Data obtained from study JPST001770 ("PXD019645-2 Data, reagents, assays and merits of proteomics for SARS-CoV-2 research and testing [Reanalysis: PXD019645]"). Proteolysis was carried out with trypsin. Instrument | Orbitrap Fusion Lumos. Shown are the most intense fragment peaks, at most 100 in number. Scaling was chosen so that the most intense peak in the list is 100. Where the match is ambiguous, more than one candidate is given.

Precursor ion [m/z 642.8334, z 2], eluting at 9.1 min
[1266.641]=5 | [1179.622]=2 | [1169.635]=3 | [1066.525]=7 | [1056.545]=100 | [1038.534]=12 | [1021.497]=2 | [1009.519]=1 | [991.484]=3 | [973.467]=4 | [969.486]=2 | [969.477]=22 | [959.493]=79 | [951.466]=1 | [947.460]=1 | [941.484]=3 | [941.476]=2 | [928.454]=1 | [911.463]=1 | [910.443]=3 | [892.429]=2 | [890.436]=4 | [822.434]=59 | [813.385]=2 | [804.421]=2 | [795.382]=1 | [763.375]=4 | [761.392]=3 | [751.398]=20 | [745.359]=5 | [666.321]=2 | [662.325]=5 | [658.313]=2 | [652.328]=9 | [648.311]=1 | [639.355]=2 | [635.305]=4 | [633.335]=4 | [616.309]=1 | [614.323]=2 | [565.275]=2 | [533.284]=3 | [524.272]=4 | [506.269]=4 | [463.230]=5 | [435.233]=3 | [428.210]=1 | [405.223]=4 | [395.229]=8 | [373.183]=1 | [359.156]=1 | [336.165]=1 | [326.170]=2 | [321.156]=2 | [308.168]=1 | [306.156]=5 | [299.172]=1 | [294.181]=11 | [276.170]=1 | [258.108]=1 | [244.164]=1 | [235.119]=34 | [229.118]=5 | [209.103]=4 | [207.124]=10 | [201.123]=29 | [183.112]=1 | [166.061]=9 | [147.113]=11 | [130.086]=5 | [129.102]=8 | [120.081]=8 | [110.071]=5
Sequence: DLPHAVQETFK
P(correct): 0.99
Modifications: none; Chemical formula: C58H89N15O18; Measured neutral mass: 1283.652 Da
Peaks accounted for: 110.071 = immonium H | 120.081 = immonium F | 129.102 = y1-H2O | 130.086 = y1-NH3 | 147.113 = y1 | 201.123 = a2 | 207.124 = internal PH-CO | 209.103 = internal HA | 229.118 = b2 | 235.119 = internal PH | 258.108 = internal QE | 276.170 = y2-H2O | 294.181 = y2 | 299.172 = internal AVQ | 306.156 = internal PHA | 308.168 = b6-H2O²⁺ | 326.170 = b3 | 359.156 = internal QET | 395.229 = y3 | 405.223 = internal PHAV | 435.233 = a4 | 463.230 = b4 | 524.272 = y4 | 533.284 = internal PHAVQ | 633.335 = b6 | 635.305 = y5-NH3 | 652.328 = y5 | 662.325 = internal PHAVQE | 751.398 = y6 | 761.392 = b7 | 804.421 = y7-H2O | 822.434 = y7 | 890.436 = b8 | 941.484 = y8-H2O | 959.493 = y8 | 973.467 = b9-H2O | 991.484 = b9 | 1038.534 = y9-H2O | 1056.545 = y9 | 1169.635 = y10